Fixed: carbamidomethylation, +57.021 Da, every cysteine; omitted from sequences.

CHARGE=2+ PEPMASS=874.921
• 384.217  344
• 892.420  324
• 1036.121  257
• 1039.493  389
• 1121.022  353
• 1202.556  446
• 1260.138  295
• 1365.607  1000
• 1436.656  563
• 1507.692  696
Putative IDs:
- AAVAAM[Oxidation]GDLADVVGEN[Deamidated]TK [very weak, 30%]
- something else [moderate, 70%]
Precursor neutral mass: 1747.827 Da
What each peak is: b5 (384.217), y13 (1365.607), y14 (1436.656), y15 (1507.692)

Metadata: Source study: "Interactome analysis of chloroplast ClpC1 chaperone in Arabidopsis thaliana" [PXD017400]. The specimen is from Arabidopsis thaliana. Sample details: material: rosette leaf, StrepTactin affinity eluate. Enzymatic digestion was performed using trypsin. Instrument for these spectra: Q Exactive.